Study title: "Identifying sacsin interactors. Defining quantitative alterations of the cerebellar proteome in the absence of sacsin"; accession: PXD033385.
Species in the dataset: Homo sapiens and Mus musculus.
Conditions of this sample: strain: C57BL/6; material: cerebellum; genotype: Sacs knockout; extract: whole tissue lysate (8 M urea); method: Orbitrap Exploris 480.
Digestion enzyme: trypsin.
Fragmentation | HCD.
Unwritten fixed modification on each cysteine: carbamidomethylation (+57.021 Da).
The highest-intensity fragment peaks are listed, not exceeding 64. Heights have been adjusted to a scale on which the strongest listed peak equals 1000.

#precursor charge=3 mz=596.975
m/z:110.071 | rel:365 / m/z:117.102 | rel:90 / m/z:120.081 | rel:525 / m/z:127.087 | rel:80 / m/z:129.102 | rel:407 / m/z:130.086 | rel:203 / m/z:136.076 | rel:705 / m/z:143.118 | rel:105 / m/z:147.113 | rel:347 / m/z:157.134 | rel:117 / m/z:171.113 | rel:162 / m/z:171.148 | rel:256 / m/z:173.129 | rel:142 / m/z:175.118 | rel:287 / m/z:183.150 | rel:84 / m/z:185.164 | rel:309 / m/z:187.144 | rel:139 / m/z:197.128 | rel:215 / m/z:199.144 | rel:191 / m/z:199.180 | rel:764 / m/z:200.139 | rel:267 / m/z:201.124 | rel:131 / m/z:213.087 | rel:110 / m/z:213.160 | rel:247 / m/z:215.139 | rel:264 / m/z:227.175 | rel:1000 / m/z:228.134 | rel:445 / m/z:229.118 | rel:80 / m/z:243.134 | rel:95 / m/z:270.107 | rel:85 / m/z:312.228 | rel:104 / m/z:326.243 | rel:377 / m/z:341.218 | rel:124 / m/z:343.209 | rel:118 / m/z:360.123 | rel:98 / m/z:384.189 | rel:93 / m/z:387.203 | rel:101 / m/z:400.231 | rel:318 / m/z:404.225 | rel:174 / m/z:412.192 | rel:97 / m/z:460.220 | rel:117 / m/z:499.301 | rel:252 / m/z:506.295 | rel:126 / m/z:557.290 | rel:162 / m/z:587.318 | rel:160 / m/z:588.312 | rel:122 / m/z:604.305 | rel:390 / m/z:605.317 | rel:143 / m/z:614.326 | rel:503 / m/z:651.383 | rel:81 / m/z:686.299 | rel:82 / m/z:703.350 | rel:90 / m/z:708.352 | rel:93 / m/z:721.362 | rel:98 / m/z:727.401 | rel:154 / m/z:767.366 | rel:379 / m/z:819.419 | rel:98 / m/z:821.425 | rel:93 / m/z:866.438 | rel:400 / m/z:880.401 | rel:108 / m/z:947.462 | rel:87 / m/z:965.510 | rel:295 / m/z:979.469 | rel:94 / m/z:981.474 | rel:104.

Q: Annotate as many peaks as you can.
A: y1 175.118 | y3 343.209 | y4 400.231 | y5 499.301 | y6 614.326 | y7 727.401 | b2 228.134 | b5-H2O 587.318 | b5-NH3 588.312 | a2 200.139 | int. PDG 270.107 | Y immonium 136.076

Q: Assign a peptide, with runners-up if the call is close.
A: VQYTLPDGSTLDVGPAR
Est. probability: 99%
Other possibilities: none in contention

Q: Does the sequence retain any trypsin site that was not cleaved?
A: No missed cleavages.